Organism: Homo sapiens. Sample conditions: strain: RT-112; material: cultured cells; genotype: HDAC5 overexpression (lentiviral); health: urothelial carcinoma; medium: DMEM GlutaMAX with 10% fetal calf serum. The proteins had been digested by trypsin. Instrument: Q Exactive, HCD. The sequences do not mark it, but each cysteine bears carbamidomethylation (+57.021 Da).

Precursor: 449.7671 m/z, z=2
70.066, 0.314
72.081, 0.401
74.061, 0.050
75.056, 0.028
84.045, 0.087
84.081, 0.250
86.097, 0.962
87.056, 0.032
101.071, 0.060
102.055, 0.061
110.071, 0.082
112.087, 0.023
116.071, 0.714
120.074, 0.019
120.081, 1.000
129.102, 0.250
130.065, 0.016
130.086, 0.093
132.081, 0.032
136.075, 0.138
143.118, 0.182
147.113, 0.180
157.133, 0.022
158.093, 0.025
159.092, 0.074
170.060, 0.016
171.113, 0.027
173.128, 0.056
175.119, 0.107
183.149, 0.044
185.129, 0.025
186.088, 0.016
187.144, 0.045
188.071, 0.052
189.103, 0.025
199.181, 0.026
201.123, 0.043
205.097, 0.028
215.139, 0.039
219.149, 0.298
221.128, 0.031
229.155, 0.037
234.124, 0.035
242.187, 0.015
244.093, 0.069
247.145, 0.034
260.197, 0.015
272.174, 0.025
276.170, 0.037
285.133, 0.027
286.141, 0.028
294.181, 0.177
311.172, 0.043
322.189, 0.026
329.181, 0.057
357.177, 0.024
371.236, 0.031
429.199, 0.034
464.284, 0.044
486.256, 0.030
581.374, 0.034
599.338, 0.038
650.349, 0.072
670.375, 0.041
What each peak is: {"L/I immonium": 86.097, "y1": 116.071, "P immonium": 70.066, "K-NH3 immonium": 84.081, "E-H2O immonium": 84.045, "E immonium": 102.055, "b6": 670.375, "b5": 599.338, "y2": 229.155, "int(EDIA)": 429.199, "b4": 486.256, "b2": 242.187}
What it could be:
- KLEDIALP (confidence 0.99)
PTMs: none; Elemental formula: C41H71N9O13; Cleavages seen: 5 of 7; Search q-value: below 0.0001; Protein's organism: Homo sapiens; Precursor neutral mass: 897.520 Da